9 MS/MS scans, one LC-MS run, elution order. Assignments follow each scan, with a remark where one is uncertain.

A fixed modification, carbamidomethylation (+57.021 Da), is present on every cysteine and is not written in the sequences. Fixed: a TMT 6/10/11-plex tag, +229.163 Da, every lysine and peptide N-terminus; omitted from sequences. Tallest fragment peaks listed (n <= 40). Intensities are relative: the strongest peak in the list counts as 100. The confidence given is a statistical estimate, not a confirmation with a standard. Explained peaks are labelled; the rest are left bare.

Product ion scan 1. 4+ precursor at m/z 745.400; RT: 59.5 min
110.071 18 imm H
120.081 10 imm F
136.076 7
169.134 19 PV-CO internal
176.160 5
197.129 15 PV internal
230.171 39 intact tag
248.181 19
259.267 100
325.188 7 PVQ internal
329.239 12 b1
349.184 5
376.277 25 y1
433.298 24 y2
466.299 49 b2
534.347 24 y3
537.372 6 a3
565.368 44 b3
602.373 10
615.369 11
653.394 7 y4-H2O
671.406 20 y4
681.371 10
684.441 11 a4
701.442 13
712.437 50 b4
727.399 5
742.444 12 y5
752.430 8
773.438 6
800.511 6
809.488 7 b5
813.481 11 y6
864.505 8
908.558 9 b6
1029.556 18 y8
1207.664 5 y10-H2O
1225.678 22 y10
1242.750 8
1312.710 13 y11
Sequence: VHVFPVQEDGSLQSPVSEAAHTGK with an M+1 precursor
P(correct): 0.95
Could also be: none in contention
Elemental formula: C126[13C]8H211N33[15N]2O41; Theoretical neutral mass: 2976.5711 Da; Bond coverage: 15 of 23; Protein's organism: Bacillus subtilis; Measured neutral mass: 2977.571 Da (M+1 peak); Order not shown by the fragments: Q7-Q13, P15-V16, S17-E18

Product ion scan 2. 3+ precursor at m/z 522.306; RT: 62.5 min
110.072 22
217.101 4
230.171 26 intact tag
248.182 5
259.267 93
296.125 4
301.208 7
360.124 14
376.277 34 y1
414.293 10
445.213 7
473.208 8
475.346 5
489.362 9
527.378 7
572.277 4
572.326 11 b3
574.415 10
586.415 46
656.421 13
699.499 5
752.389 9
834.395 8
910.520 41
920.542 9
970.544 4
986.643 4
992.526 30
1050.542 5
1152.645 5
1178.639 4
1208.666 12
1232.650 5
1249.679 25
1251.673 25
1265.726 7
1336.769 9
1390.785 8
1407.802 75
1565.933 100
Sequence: INDLLSSSEK with an M+1 precursor
P(correct): 0.20
Could also be: ALLDDFERK, 0.10
Measured neutral mass: 1563.896 Da (M+1 peak)

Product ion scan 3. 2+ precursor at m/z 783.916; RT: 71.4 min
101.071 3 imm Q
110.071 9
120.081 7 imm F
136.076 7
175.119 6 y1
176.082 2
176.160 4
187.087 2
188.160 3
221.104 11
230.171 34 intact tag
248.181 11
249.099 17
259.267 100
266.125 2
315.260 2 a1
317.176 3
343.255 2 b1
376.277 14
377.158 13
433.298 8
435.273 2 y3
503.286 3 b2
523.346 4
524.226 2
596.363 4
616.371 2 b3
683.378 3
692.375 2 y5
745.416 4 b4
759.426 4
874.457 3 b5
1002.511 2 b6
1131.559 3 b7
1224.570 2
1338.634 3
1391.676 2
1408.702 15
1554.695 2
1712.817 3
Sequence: LCLEEQEIFR with an M+1 precursor
P(correct): 0.90
Could also be: none in contention
Elemental formula: C66[13C]4H113N16[15N]O21S; Theoretical neutral mass: 1564.8122 Da; Bond coverage: 8 of 9; Protein's organism: Bacillus subtilis; Measured neutral mass: 1565.817 Da (M+1 peak); Order not shown by the fragments: I8-F9

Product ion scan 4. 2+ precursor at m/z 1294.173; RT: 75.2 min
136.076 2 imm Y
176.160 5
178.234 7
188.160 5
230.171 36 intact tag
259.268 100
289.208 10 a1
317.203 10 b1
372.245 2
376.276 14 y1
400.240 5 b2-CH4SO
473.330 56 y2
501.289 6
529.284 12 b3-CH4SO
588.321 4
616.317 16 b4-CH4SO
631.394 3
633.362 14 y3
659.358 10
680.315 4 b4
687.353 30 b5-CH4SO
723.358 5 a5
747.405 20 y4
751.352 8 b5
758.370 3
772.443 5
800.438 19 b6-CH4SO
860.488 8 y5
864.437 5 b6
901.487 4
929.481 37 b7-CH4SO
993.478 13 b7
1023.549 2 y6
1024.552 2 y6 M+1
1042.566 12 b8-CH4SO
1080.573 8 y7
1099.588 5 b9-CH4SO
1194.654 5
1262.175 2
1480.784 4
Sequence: SM(ox)ESAIEIGQTLGYINCPK with an M+2 precursor
P(correct): 0.90
Could also be: SM(ox)ESAIEIGQ(deam)TLGYINCPK with an M+1 precursor, 0.05
Elemental formula: C106[13C]8H187N25[15N]2O36S2; Theoretical neutral mass: 2584.3283 Da; Bond coverage: 12 of 18; Protein's organism: Bacillus subtilis; Measured neutral mass: 2586.331 Da (M+2 peak); Order not shown by the fragments: M2-S4, I8-L12

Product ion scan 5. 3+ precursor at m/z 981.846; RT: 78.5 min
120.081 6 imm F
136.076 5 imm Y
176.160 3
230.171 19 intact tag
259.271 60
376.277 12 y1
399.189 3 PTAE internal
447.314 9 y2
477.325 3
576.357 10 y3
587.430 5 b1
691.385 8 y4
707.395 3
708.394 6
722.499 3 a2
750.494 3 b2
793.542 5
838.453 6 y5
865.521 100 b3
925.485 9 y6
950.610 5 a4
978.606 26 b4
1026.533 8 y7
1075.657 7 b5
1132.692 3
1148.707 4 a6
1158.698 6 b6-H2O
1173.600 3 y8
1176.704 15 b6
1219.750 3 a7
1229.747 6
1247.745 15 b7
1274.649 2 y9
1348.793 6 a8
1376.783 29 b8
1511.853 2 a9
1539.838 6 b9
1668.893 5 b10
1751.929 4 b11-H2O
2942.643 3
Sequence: KYDIPTAEYETFTSFDEAK with an M+1 precursor
P(correct): 0.99
Could also be: none in contention
Elemental formula: C127[13C]12H207N24[15N]3O42; Theoretical neutral mass: 2941.5206 Da; Bond coverage: 18 of 18; Protein's organism: Bacillus subtilis; Measured neutral mass: 2942.516 Da (M+1 peak); Order not shown by the fragments: none

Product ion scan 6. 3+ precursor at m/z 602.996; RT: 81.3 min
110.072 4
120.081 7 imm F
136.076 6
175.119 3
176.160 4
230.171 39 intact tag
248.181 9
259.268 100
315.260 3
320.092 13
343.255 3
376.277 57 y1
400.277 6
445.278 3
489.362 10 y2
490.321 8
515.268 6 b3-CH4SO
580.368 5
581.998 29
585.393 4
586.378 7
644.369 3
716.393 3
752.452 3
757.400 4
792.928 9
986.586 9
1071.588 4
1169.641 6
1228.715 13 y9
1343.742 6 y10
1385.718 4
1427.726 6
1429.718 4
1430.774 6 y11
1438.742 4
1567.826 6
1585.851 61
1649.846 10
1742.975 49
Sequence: M(ox)SDLEFLASGLK plus a sodium ion in place of a proton (+21.982 Da), site not determined
P(correct): 0.25
Could also be: M(ox)AQVQRQQRNFR, 0.05
Measured neutral mass: 1805.966 Da

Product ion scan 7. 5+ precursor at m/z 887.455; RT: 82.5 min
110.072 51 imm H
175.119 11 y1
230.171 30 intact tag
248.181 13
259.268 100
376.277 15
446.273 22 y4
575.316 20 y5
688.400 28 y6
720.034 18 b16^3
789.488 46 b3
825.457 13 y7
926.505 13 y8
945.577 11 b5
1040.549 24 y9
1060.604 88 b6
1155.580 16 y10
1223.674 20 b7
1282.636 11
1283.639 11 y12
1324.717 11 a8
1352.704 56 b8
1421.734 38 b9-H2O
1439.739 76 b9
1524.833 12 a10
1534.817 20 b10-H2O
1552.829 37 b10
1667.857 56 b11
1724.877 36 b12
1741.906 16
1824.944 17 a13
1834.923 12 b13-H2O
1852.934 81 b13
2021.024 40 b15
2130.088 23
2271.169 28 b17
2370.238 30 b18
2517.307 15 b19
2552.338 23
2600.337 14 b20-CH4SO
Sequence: SKDGVDYESLDGQPAHLVFM(ox)IAATEGAN(deam)NTHLEALSR with an M+1 precursor
P(correct): 0.55
Could also be: SKDGVDYESLDGQPAHLVFM(ox)IAATEGANNTHLEALSR with an M+2 precursor, 0.25; SKDGVDYESLDGQPAHLVFM(ox)IAATEGANN(deam)THLEALSR with an M+1 precursor, 0.05
Protein's organism: Bacillus subtilis; Measured neutral mass: 4432.239 Da (M+1 peak)

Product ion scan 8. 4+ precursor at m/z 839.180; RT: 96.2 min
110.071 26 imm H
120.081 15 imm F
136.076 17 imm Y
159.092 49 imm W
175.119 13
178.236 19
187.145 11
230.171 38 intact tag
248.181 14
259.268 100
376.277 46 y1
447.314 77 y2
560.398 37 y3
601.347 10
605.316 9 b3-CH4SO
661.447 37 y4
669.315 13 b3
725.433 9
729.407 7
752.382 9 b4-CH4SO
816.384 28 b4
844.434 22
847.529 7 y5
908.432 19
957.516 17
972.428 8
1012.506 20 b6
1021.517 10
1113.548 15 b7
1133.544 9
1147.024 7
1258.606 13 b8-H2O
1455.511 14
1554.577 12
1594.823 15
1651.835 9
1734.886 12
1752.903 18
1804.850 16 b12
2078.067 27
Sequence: YM(ox)EFPVTYEVYHVESGDTLWTIAK with an M+1 precursor
P(correct): 0.90
Could also be: none in contention
Elemental formula: C151[13C]8H232N30[15N]2O45S; Theoretical neutral mass: 3351.6779 Da; Bond coverage: 10 of 23; Protein's organism: Bacillus subtilis; Measured neutral mass: 3352.691 Da (M+1 peak); Order not shown by the fragments: Y1-E3, P5-V6, Y8-H12, V13-L19

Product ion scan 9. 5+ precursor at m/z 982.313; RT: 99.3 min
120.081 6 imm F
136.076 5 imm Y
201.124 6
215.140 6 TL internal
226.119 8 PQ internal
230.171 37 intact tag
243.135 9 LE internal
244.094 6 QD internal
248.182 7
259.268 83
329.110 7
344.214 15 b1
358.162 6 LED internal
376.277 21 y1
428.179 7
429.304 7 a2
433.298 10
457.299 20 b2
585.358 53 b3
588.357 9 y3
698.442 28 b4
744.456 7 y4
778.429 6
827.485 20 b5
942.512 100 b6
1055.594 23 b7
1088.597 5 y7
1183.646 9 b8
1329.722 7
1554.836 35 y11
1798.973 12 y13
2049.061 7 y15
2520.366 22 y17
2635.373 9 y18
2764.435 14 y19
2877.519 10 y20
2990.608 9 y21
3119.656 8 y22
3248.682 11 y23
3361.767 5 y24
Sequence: NIQLEDIQDSGTLEELIEDNKYSPFPQIQNTERPDK with an M+3 precursor
P(correct): 0.95
Could also be: none in contention
Elemental formula: C206[13C]12H346N51[15N]3O73; Theoretical neutral mass: 4903.5336 Da; Bond coverage: 23 of 35; Protein's organism: Bacillus subtilis; Measured neutral mass: 4906.529 Da (M+3 peak); Order not shown by the fragments: D9-T12, N20-K21, Y22-S23, P24-F25, P26-Q29, N30-E32, P34-D35

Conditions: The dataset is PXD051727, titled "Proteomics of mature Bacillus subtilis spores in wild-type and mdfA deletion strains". Sample organism: Bacillus subtilis PY79. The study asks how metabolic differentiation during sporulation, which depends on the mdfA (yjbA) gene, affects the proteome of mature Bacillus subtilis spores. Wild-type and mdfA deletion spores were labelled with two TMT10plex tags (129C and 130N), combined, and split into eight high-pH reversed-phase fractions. Experimental condition: strain: PY79; material: mature spores; extract: high pH reversed-phase peptide fraction; fraction: 4. Digestion protease: trypsin. Spectra were acquired on Orbitrap Fusion.